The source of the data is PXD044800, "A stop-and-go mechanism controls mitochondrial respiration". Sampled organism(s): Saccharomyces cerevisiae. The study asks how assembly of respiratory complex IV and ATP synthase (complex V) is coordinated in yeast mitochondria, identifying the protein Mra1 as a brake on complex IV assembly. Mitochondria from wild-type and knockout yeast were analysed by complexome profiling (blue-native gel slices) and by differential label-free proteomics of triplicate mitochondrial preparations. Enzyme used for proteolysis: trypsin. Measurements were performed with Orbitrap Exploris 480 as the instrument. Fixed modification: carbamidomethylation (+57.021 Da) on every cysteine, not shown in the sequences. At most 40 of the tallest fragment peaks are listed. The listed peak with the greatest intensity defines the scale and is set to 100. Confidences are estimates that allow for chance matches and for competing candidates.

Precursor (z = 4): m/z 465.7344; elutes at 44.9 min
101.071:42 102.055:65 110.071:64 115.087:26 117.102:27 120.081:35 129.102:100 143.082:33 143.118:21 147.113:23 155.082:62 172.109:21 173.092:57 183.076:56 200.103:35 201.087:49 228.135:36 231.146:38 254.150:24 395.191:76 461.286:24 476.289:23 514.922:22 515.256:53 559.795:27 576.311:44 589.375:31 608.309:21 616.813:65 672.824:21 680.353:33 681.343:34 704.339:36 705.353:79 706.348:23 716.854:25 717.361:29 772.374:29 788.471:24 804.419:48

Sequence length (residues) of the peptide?
It has 17 residues.

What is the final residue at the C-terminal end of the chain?
It is lysine (K).

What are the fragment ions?
immonium Q at 101.071 | a1 at 102.055 | y1-H2O at 129.102 | y1 at 147.113 | internal QA-CO at 172.109 | a2 at 173.092 | b2-H2O at 183.076 | internal QA at 200.103 | b2 at 201.087 | internal VQ at 228.135 | y4^2 at 231.146 | y4 at 461.286 | y10^2 at 559.795 | y5 at 576.311 | y11-NH3^2 at 608.309 | y11^2 at 616.813 | y12-NH3^2 at 672.824 | y12^2 at 681.343 | y6 at 705.353 | y13^2 at 716.854 | y13^2 isotope at 717.361 | y14-NH3^2 at 772.374 | y7 at 804.419

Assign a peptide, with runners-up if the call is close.
#1 EAVQAENADKVEDASRK	99%

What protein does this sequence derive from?
Putative N-terminal acetyltransferase 2 (NAT2, P37293), residues 164 to 180.

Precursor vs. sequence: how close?
The error is +3.4 ppm relative to the theoretical m/z of 465.7328.

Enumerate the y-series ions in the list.
y1, y4, y5, y6, y7, y10, y11, y12 and y13.

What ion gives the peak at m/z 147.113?
The ion observed at m/z 147.113 is y1. It represents the last residue (K), charge 1+.